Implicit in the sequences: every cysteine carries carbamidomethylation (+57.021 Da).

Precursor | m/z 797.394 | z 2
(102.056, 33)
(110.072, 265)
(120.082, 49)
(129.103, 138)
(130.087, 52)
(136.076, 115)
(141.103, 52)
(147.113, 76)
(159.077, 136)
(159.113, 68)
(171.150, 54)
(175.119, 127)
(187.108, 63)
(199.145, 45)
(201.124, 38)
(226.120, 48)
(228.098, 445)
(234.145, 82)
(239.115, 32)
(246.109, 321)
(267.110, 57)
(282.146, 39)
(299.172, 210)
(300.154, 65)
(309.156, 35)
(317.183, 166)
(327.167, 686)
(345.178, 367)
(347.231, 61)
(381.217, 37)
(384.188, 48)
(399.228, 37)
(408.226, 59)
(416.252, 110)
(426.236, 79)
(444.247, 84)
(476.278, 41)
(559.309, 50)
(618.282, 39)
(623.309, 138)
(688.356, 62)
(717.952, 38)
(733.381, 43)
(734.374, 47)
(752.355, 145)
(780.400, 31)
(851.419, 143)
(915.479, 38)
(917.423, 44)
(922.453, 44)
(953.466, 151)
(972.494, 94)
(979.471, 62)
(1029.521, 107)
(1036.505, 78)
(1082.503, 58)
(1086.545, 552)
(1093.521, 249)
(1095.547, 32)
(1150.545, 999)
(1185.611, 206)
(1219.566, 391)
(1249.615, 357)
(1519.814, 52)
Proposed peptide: TGSVVGGGGAVEM[Oxidation]ELSK (very high)
Theoretical neutral mass: 1592.7716 Da; Bond coverage: 15 of 16; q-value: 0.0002; Source protein: T-complex protein 1 subunit eta (Tb09.211.2570, Q38DP9); Protein positions: 400-416; Protein's organism: Trypanosoma brucei
Annotated peaks: 102.056 immonium E; 129.103 y1-H2O; 130.087 y1-NH3; 147.113 y1; 159.077 b2; 159.113 internal-SV-CO; 171.150 internal-VV-CO; 187.108 internal-SV; 199.145 internal-VV; 201.124 internal-LS; 228.098 b3-H2O; 234.145 y2; 246.109 b3; 282.146 internal-AVE-H2O; 300.154 internal-AVE; 317.183 a4; 327.167 b4-H2O; 345.178 b4; 347.231 y3; 416.252 a5; 426.236 b5-H2O; 444.247 b5; 476.278 y4; 559.309 y5-CH4SO; 623.309 y5; 688.356 y6-CH4SO; 752.355 y6; 851.419 y7; 915.479 y9-CH4SO; 922.453 y8; 953.466 b12-H2O; 979.471 y9; 1029.521 y11-CH4SO; 1036.505 y10; 1086.545 y12-CH4SO; 1093.521 y11; 1150.545 y12; 1185.611 y13-CH4SO; 1249.615 y13

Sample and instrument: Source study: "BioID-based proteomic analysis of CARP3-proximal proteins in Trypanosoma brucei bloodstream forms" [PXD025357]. Sample: Trypanosoma brucei. The proteins had been digested by trypsin. MS instrument: Q Exactive. The software merged each recognised isotope cluster into one peak at charge 1.